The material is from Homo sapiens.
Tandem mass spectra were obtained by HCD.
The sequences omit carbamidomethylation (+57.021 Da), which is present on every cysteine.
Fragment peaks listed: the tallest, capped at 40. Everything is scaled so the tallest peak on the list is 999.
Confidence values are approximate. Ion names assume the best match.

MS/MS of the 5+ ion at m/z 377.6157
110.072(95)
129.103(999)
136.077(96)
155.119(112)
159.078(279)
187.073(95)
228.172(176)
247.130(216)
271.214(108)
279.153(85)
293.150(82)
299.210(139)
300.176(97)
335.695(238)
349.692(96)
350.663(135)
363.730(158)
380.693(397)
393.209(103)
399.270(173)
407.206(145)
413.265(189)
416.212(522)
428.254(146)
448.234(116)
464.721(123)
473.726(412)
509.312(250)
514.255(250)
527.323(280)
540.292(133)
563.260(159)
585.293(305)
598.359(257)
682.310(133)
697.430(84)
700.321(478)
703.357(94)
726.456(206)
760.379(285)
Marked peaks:
| m/z | ion |
|---|---|
| 247.130 | y2 |
| 540.292 | y4 |
| 703.357 | y5 |
| 760.379 | y6 |
| 380.693 | y6^2 |
| 416.212 | y7^2 |
| 473.726 | y8^2 |
| 228.172 | b2 |
| 428.254 | b4 |
| 527.323 | b5 |
| 413.265 | b8^2 |
| 407.206 | y7-18^2 |
| 464.721 | y8-18^2 |
| 509.312 | b5-18 |
| 159.078 | int(DA-28) |
| 187.073 | int(DA) |
| 299.210 | int(AVK) |
| 448.234 | int(AGYR) |
| 514.255 | int(GYRH) |
| 110.072 | Imm-H |
| 136.077 | Imm-Y |
ID: VKEAVKVAIDAGYRHID 98%
Modified residues: none | Monoisotopic mass: 1883.0265 Da | Mass error: +8.3 ppm | Cleavages seen: 10 of 16 | Organism: Homo sapiens | Residues the ladder does not order: V1-K2, E3-A4, K6-A8, R14-H15, I16-D17